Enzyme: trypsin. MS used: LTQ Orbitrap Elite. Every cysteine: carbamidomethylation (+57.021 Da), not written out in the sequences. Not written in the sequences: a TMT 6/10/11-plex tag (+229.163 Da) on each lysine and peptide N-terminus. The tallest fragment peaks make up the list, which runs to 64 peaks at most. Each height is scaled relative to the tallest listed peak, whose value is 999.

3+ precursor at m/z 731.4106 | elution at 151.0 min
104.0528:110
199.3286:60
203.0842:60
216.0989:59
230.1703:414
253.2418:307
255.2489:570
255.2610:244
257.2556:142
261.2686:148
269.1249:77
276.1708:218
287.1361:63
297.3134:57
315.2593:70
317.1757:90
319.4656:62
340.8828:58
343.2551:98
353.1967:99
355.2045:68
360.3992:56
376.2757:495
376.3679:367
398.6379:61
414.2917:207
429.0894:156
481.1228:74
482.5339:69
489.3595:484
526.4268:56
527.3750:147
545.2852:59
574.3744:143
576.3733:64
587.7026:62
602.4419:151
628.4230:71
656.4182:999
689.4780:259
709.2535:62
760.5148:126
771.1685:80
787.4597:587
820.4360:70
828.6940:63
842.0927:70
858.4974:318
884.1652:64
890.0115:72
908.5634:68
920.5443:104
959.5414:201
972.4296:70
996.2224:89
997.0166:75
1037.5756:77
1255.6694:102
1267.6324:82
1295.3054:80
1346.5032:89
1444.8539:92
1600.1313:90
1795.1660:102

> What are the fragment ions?
y1+ = 376.2757, y2+ = 489.3595, y3+ = 602.4419, y4+ = 689.4780, y5+ = 760.5148, y6+ = 920.5443, b1+ = 343.2551, b2+ = 414.2917, b3+ = 527.3750, b4+ = 656.4182, b5+ = 787.4597, b6+ = 858.4974, b7+ = 959.5414, a1+ = 315.2593, a4+ = 628.4230, int(MA) = 203.0842, int(TN) = 216.0989, int(ATN-H2O) = 269.1249, int(ATN) = 287.1361, immonium M = 104.0528, cleaved tag = 230.1703

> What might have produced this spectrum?
LALEMATNAQCASLLK
Certainty: 99%

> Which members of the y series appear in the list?
y1, y2, y3, y4, y5 and y6.

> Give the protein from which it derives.
Osteoclast-stimulating factor 1 (A0A3Q2G3V6), residues 175 to 190.